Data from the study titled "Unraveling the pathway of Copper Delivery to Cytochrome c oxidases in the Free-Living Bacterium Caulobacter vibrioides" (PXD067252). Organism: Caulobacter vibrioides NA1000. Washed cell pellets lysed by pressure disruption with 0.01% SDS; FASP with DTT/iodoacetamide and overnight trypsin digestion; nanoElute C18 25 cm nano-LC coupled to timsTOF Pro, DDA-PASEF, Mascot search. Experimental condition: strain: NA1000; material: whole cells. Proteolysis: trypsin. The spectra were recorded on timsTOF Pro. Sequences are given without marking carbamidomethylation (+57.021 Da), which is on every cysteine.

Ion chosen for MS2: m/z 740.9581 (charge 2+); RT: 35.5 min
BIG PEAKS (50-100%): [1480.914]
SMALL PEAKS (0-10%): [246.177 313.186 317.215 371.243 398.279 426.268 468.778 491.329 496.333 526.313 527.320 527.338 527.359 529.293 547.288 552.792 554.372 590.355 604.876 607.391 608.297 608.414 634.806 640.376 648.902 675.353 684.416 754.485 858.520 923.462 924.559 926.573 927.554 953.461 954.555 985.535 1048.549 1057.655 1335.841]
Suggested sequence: LAAGLKAESLPLAVK (almost certain, 99%)
PTMs: none
Elemental formula: C68H121N17O19
Calculated monoisotopic mass: 1479.9025 Da
Precursor error: -0.6 ppm
Share of listed intensity explained: 71%
Cleavages seen: 9 of 14
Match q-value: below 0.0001
Precursor neutral mass: 1479.902 Da
Residues whose order the peaks leave open: A3-G4, A7-L10, V14-K15
Peaks accounted for:
* 246.177 = y2
* 313.186 = b4
* 317.215 = y3
* 398.279 = a5
* 426.268 = b5
* 468.778 = b10-H2O++
* 526.313 = b11++
* 527.359 = y5
* 554.372 = b6
* 604.876 = y12-NH3++
* 607.391 = b7-H2O
* 640.376 = y13-NH3++
* 648.902 = y13++
* 684.416 = y14++
* 926.573 = a10
* 927.554 = y9
* 954.555 = b10
* 1480.914 = parent